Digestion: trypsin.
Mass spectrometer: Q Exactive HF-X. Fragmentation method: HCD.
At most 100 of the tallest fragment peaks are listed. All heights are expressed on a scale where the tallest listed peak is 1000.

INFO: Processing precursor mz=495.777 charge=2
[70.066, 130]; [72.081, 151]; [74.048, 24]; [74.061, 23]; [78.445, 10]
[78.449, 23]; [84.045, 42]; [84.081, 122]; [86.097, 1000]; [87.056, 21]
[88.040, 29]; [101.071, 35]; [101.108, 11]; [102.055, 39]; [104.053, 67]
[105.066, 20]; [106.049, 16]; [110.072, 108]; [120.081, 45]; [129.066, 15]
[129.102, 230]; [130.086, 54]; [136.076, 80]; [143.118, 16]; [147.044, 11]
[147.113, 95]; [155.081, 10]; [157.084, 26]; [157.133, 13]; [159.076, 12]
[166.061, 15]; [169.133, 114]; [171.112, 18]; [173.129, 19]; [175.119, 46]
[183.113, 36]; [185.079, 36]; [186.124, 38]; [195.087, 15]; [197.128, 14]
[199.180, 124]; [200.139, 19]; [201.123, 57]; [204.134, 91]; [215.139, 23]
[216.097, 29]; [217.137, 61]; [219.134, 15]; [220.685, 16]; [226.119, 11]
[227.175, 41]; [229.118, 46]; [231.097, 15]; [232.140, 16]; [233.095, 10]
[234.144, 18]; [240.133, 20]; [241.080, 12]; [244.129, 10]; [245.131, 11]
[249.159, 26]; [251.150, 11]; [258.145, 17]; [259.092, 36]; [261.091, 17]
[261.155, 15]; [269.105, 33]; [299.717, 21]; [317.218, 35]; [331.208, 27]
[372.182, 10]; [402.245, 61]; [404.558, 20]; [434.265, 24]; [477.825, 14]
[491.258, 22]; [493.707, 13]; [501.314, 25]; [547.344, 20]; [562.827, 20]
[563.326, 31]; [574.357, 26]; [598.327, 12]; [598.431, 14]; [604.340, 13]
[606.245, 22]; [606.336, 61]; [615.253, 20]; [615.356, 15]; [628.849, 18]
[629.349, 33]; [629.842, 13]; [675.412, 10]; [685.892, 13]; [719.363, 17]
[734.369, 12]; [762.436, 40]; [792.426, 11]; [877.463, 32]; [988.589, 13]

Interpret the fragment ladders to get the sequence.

Neutral precursor mass: 989.539 Da, from m/z 495.777 at charge 2+.

For the y series, read from the C-terminus and start from water plus a proton (19.018):
y1 147.113: +128.095 = K
y2 234.144: +87.031 = S
y4 434.265: +200.121 = a mass that would fit L/I + S, or T + V
y5 547.344: +113.079 = L/I
y6 675.412: +128.068 = Q
y7 762.436: +87.024 = S
y8 877.463: +115.027 = D
Last y ion to whole peptide (MH+): 113.08 = L/I

These steps get as far as LDSQL(200.121 Da)SK, leaving the gaps open. I and L are not distinguished.

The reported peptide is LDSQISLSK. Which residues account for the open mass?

SL accounts for the 200.121 gap (calc. 200.116).
Calculated mass 989.539 Da; observed 989.539 Da.

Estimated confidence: confident, 99%
Ions assigned: imm Q-17 (84.045), imm K-17 (84.081), imm L/I (86.097), imm D (88.040), imm Q (101.071), imm K (101.108), y1-18 (129.102), y1-17 (130.086), y1 (147.113), a2 (201.123), b2 (229.118), y2 (234.144), y4 (434.265), y5 (547.344), y6 (675.412), y7 (762.436), y8 (877.463)